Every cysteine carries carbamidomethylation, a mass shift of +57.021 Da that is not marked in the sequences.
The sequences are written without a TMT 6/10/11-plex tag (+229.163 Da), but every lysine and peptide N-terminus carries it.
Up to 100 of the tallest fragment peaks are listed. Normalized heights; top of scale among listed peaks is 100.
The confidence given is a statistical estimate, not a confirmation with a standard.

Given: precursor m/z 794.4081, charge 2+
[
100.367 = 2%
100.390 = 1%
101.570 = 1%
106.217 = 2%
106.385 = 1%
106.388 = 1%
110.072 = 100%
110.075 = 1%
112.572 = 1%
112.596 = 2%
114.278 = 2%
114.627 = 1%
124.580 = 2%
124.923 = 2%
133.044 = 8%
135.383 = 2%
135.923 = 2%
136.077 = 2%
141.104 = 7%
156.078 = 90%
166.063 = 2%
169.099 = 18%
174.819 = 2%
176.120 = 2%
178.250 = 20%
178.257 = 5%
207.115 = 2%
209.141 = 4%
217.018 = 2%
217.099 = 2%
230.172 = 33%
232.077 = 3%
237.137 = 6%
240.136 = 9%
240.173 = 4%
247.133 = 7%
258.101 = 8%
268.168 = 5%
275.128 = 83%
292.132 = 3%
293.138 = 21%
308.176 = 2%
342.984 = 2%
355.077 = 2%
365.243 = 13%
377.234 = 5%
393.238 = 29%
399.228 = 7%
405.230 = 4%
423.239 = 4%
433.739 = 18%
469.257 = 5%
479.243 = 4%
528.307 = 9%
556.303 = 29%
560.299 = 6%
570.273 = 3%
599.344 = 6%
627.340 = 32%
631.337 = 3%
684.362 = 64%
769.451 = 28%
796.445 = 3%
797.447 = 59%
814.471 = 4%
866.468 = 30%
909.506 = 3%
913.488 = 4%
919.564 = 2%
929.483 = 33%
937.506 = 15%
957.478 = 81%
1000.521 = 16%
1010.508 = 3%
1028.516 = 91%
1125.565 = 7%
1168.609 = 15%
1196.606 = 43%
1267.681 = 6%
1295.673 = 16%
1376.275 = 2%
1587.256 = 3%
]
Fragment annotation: 156.078 y1 +H, 293.138 y2 +H, 560.299 y5 +PAV, 631.337 y6 +A, 393.238 b1 +Y, 556.303 b2 +Y, 627.340 b3 +A, 684.362 b4 +G, 797.447 b5 +L, 957.478 b6 +C, 1028.516 b7 +A, 1125.565 b8 +P, 1196.606 b9 +A, 1295.673 b10 +V, 275.128 y2-H2O, 1010.508 b7-H2O, 365.243 a1, 528.307 a2, 599.344 a3, 769.451 a5, 929.483 a6, 1000.521 a7, 1168.609 a9, 1267.681 a10, 141.104 AP-CO internal, 169.099 AP internal, 209.141 VH-CO internal, 232.077 CA internal, 237.137 VH internal, 240.136 APA internal, 268.168 PAV internal, 292.132 YAG internal, 308.176 AVH internal, 405.230 PAVH internal, 110.072 H immonium, 133.044 C(cam) immonium, 136.077 Y immonium, 230.172 tag ion
Possible sequences: {"YYAGLCAPAVHH": "very high"}
Formula: C70[13C]4H107N18[15N]O18S | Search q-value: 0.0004 | Protein: Urocanate reductase (Dhaf_4309, B8FUP4) | Precursor neutral mass: 1586.802 Da | Termini: one end was not made by the enzyme | Order not fixed by the main ion series: none

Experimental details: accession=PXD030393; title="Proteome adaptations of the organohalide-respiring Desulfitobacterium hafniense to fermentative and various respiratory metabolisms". Sample organism: Desulfitobacterium hafniense DCB-2. Digestion: trypsin. The peptide ions were fragmented by HCD; the mass spectrometer was Orbitrap Fusion Lumos.